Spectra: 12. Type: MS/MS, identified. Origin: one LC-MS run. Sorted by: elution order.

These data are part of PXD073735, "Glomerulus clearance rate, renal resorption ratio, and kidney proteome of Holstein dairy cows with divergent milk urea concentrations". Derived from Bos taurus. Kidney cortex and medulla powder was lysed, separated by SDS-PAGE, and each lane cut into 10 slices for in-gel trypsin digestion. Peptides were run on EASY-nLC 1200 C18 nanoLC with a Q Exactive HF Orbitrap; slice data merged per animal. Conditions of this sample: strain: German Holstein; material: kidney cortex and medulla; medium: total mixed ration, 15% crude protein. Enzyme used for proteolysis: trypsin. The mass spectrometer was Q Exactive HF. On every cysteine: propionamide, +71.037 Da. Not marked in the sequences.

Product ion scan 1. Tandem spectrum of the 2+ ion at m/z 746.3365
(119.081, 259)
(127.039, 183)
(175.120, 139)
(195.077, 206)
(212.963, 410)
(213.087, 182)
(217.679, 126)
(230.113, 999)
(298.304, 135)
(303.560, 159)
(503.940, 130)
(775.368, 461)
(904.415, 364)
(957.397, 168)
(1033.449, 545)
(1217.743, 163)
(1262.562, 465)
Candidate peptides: {"TQTQEETQNQER": "highly likely"}
Fragment ions:
- y1, 175.120
- b2-NH3, 213.087
- b2, 230.113
- y6, 775.368
- y7, 904.415
- y8, 1033.449
- y10, 1262.562

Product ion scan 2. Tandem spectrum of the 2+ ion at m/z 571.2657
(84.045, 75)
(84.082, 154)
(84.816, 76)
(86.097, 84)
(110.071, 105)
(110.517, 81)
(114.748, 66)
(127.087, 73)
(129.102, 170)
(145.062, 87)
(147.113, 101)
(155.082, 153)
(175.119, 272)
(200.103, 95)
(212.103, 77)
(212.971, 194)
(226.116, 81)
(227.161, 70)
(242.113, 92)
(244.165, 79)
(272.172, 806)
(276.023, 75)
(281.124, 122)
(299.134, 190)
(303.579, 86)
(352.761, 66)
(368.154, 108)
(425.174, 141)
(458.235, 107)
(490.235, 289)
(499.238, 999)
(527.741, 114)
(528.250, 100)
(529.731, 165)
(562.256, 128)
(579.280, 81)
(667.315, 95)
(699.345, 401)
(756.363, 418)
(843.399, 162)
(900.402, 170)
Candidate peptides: {"SGPGSGPGSGPER": "almost certain"}
Fragment ions:
- immonium E-H2O, 84.045
- internal-GP-CO, 127.087
- b2, 145.062
- internal-GP, 155.082
- y1, 175.119
- internal-GPG, 212.103
- b3, 242.113
- b4-H2O, 281.124
- b4, 299.134
- b5-H2O, 368.154
- b6-H2O, 425.174
- y4, 458.235
- y11-H2O^2, 490.235
- y11^2, 499.238
- y12^2, 527.741
- y5-NH3, 528.250
- p-H2O^2, 562.256
- y7, 699.345
- y8, 756.363
- y9, 843.399
- y10, 900.402

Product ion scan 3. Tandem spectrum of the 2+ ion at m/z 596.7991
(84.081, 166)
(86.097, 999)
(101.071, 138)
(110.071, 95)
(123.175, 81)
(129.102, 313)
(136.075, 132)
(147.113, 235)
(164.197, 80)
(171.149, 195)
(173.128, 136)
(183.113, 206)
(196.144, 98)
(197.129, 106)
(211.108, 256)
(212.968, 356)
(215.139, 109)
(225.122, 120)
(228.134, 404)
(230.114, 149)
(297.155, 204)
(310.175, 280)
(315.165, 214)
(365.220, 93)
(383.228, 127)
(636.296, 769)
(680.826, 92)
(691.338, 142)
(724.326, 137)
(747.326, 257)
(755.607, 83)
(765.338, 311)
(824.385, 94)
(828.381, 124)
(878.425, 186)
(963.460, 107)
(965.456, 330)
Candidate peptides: {"LNSIEPNDYK": "highly likely"}
Fragment ions:
- immonium K-NH3, 84.081
- immonium L/I, 86.097
- y1-H2O, 129.102
- immonium Y, 136.075
- y1, 147.113
- b2-NH3, 211.108
- b2, 228.134
- b3-H2O, 297.155
- y2, 310.175
- b3, 315.165
- y5, 636.296
- y6-H2O, 747.326
- y6, 765.338
- y7, 878.425
- y8, 965.456

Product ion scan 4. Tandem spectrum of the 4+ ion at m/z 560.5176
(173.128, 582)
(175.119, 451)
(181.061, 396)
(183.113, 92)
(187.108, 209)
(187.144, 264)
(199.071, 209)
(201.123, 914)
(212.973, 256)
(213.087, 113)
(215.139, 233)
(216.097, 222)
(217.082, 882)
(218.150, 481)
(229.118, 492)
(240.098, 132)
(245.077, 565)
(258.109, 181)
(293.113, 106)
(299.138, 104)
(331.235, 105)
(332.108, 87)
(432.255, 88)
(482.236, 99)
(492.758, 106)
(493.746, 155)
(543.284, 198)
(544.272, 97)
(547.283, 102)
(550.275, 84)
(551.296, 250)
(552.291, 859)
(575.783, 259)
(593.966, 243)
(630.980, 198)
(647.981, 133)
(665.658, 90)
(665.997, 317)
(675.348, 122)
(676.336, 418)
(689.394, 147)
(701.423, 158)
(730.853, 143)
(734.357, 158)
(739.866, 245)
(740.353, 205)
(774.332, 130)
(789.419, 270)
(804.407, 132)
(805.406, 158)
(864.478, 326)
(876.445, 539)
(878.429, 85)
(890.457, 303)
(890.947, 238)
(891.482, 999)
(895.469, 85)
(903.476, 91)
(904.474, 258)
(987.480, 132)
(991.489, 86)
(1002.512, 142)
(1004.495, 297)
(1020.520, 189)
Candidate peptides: {"DESQGGKEQYLQSIEDREK": "almost certain"}
Fragment ions:
- a2, 217.082
- b2, 245.077
- b3, 332.108
- y3, 432.255
- y8-H2O^2, 493.746
- y4, 547.283
- y15^3, 593.966
- y17^3, 665.658
- y5, 676.336
- y6, 789.419
- y7, 876.445
- y15^2, 890.457
- y8-NH3, 987.480
- y8, 1004.495

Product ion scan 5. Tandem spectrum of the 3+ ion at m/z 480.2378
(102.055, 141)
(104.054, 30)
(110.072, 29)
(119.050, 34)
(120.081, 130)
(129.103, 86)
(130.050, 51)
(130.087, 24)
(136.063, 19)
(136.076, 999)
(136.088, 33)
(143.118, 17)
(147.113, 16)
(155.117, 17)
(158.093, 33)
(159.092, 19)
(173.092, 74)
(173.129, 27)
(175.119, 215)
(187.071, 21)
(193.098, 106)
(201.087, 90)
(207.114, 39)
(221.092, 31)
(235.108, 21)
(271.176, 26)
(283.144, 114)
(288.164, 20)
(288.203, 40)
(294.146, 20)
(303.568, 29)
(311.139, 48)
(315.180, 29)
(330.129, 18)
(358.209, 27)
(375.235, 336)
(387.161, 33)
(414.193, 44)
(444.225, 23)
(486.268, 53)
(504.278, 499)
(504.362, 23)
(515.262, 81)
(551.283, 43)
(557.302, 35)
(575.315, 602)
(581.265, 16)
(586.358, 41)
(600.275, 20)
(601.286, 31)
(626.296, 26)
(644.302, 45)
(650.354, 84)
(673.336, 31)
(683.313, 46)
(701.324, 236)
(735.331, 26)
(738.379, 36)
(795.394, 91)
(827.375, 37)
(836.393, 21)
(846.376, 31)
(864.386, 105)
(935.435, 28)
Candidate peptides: {"KWEAEGYAESLR": "almost certain"}
Fragment ions:
- immonium E, 102.055
- immonium Y, 136.076
- b2^2, 158.093
- immonium W, 159.092
- internal-EA-CO, 173.092
- y1, 175.119
- internal-EG, 187.071
- internal-GY-CO, 193.098
- internal-EA, 201.087
- internal-YA-CO, 207.114
- internal-GY, 221.092
- internal-YA, 235.108
- y2-NH3, 271.176
- y5^2, 288.164
- y2, 288.203
- b2, 315.180
- internal-EAE, 330.129
- y3-NH3, 358.209
- y3, 375.235
- b3, 444.225
- y4-H2O, 486.268
- y4, 504.278
- b4, 515.262
- y5-H2O, 557.302
- y5, 575.315
- b5-H2O, 626.296
- b5, 644.302
- b6-H2O, 683.313
- b6, 701.324
- y6, 738.379
- y7, 795.394
- a7, 836.393
- b7-H2O, 846.376
- b7, 864.386
- b8, 935.435

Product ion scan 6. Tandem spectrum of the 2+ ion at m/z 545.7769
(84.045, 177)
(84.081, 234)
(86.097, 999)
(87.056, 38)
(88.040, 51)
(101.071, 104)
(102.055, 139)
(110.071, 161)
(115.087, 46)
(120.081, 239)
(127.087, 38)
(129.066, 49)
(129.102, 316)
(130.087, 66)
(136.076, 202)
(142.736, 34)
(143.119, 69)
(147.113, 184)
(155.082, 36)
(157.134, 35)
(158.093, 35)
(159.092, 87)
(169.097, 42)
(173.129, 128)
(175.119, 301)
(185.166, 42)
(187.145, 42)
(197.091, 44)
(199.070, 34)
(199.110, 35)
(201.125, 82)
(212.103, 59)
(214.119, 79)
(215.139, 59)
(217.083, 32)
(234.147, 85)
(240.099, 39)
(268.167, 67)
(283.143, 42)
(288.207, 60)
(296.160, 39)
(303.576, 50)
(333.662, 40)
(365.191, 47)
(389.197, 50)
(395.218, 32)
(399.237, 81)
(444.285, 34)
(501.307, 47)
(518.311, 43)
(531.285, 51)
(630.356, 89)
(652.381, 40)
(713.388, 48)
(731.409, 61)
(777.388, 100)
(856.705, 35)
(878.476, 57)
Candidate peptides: {"[Acetyl]-ASIM[Oxidation]EGPLSK": "almost certain"}
Fragment ions:
- immonium E-H2O, 84.045
- immonium K-NH3, 84.081
- immonium L/I, 86.097
- immonium E, 102.055
- y1-H2O, 129.102
- y1-NH3, 130.087
- y1, 147.113
- y2, 234.147
- internal-GPL, 268.167
- b3-H2O, 296.160
- y7^2, 389.197
- y4, 444.285
- y5, 501.307
- y6, 630.356
- y7-CH4SO, 713.388
- y7, 777.388

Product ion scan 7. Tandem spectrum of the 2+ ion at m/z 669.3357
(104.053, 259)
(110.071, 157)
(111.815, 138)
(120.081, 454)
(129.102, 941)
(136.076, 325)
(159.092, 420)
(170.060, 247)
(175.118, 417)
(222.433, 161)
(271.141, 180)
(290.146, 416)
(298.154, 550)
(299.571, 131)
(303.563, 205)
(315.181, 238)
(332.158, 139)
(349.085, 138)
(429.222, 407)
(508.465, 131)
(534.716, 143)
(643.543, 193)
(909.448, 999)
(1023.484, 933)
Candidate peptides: {"WKNPFFLDDR": "highly likely"}
Fragment ions:
- immonium F, 120.081
- immonium W, 159.092
- y1, 175.118
- y2, 290.146
- b2-NH3, 298.154
- b2, 315.181
- b3, 429.222
- y7, 909.448
- y8, 1023.484

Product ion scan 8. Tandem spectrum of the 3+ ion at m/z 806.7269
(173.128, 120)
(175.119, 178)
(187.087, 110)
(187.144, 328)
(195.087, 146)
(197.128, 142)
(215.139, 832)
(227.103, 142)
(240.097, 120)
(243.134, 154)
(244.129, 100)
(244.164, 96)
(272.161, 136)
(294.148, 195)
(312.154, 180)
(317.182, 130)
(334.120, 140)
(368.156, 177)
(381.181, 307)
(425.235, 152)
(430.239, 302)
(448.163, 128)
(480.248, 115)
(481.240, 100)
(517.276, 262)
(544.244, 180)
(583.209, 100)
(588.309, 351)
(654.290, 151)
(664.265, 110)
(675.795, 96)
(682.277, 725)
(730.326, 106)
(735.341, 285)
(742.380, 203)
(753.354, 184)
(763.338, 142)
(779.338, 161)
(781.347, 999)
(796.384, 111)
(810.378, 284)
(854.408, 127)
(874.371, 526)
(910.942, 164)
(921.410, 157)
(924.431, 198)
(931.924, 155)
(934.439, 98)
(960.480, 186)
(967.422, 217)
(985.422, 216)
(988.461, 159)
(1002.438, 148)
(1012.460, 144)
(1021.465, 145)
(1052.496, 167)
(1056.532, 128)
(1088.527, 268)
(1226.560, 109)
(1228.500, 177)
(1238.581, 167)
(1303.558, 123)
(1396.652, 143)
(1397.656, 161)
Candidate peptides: {"EISLLNSIHENFSQAM[Oxidation]ASPASR": "highly likely"}
Fragment ions:
- y1, 175.119
- a2, 215.139
- b2, 243.134
- b3-H2O, 312.154
- b4-H2O, 425.235
- y4, 430.239
- y5, 517.276
- y6, 588.309
- y7, 735.341
- y8-CH4SO, 742.380
- y17^2, 931.924
- y9, 934.439
- y18^2, 988.461
- y10, 1021.465
- y20^2, 1088.527

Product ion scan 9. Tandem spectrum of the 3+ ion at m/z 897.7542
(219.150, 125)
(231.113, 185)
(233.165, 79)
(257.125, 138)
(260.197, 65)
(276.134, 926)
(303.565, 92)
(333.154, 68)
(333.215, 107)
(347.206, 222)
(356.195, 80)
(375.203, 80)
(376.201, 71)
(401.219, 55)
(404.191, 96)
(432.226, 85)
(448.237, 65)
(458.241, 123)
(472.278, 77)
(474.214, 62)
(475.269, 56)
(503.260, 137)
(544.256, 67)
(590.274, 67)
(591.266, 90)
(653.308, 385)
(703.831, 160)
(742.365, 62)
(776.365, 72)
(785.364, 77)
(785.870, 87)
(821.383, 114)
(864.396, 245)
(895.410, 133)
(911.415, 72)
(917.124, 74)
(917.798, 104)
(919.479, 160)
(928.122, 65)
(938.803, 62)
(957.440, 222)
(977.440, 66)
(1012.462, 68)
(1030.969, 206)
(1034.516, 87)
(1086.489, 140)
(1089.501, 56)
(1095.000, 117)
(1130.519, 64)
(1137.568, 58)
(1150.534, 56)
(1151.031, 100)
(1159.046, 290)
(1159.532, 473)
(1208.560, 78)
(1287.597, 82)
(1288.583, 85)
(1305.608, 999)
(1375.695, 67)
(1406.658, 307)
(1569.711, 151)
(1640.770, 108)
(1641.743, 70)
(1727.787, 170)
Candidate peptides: {"AGFVGAQFWSAYTPCDTQNKDSVK": "almost certain"}
Fragment ions:
- internal-GAQ, 257.125
- b3, 276.134
- y3, 333.215
- a4, 347.206
- internal-VGAQ, 356.195
- b4, 375.203
- internal-GAQF, 404.191
- b5, 432.226
- y4, 448.237
- a6, 475.269
- b6, 503.260
- y11^2, 653.308
- y12^2, 703.831
- y13-H2O^2, 776.365
- y13^2, 785.364
- y13^2 13C, 785.870
- y15^2, 864.396
- y8, 919.479
- y16^2, 957.440
- y17^2, 1030.969
- y9, 1034.516
- y18-NH3^2, 1086.489
- y18^2, 1095.000
- y19^2, 1130.519
- y20-NH3^2, 1150.534
- y20-NH3^2 13C, 1151.031
- y20^2, 1159.046
- y10, 1208.560
- y11-H2O, 1287.597
- y11-NH3, 1288.583
- y11, 1305.608
- y12, 1406.658
- y13, 1569.711
- y14, 1640.770
- y15, 1727.787

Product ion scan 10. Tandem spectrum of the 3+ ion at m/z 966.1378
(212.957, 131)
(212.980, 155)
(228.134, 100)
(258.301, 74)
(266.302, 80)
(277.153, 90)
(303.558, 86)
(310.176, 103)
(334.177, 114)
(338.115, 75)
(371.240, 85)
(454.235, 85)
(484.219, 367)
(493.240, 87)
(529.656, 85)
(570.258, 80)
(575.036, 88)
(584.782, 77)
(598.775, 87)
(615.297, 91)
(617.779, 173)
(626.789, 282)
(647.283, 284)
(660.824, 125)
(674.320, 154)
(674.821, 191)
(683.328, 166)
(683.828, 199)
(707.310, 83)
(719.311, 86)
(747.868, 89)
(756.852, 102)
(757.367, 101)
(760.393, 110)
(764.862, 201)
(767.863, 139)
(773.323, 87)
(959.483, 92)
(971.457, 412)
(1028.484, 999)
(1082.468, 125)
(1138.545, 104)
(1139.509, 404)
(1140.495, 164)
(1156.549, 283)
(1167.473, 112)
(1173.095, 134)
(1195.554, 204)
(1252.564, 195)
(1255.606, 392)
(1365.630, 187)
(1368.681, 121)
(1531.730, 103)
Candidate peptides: {"SLGPHSCSANGLGLYLVQGPNLYCYK": "highly likely"}
Fragment ions:
- internal-VQ, 228.134
- internal-LY, 277.153
- y2, 310.176
- internal-GLY, 334.177
- internal-YC, 338.115
- y3, 484.219
- y9-NH3^2, 570.258
- b13-H2O^2, 617.779
- b13^2, 626.789
- y4, 647.283
- b14-H2O^2, 674.320
- b14-NH3^2, 674.821
- b14^2, 683.328
- b14^2 13C, 683.828
- b15^2, 764.862
- y7, 971.457
- y8, 1028.484
- b11, 1082.468
- y9-NH3, 1139.509
- y9, 1156.549
- b12, 1195.554
- b13, 1252.564
- y10, 1255.606
- y11, 1368.681

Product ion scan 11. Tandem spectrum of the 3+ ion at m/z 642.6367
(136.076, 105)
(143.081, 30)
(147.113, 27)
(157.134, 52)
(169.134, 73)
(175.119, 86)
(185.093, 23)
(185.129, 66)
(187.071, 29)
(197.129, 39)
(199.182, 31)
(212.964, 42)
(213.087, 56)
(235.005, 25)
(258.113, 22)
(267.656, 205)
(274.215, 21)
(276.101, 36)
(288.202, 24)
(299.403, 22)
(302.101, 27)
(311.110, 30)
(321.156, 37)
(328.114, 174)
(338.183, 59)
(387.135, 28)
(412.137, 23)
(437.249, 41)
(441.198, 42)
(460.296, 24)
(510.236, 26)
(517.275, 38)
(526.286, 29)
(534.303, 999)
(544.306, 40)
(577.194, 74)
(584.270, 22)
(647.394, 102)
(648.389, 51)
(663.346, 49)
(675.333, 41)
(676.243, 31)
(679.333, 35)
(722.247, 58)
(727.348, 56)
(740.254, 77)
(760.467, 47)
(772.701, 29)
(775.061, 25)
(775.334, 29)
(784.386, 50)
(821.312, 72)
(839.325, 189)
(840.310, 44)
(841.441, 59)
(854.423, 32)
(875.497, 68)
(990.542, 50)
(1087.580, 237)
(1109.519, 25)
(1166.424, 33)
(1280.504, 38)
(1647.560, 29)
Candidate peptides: {"DGEGAM[Oxidation]YVPDDLLPVYR": "almost certain"}
Fragment ions:
- immonium Y, 136.076
- internal-VP-CO, 169.134
- y1, 175.119
- internal-PD-CO, 185.093
- internal-GE, 187.071
- internal-VP, 197.129
- internal-PD, 213.087
- y4^2, 267.656
- internal-GAM[Oxidation], 276.101
- b3, 302.101
- y2-NH3, 321.156
- internal-PDD, 328.114
- y2, 338.183
- y3, 437.249
- internal-PDDL, 441.198
- y4-NH3, 517.275
- y4, 534.303
- b6, 577.194
- y5, 647.394
- b7-H2O, 722.247
- b7, 740.254
- y6, 760.467
- y13^2, 784.386
- b8-H2O, 821.312
- b8, 839.325
- y7, 875.497
- y8, 990.542
- y9, 1087.580
- b11, 1166.424

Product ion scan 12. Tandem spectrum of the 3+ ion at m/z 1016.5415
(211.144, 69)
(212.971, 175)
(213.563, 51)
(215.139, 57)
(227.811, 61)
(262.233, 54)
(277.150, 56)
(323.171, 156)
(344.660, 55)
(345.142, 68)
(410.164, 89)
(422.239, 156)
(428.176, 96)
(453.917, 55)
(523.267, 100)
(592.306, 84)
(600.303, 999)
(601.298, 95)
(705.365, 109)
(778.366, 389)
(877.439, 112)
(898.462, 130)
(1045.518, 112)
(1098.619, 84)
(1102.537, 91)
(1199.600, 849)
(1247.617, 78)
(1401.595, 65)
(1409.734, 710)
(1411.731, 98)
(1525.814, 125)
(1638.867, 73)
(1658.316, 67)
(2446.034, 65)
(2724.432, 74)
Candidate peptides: {"GPDSAPFLLGLLTNELPLPGPAVGEASTSAR": "highly likely"}
Fragment ions:
- internal-LP, 211.144
- internal-LT, 215.139
- internal-PGPA, 323.171
- internal-TNE, 345.142
- b5-H2O, 410.164
- internal-PGPAV, 422.239
- b5, 428.176
- y11^2, 523.267
- y6, 592.306
- y13^2, 600.303
- y15^2, 705.365
- y8, 778.366
- y9, 877.439
- b9, 898.462
- y11, 1045.518
- y12, 1102.537
- y13, 1199.600
- y15, 1409.734
- b16, 1638.867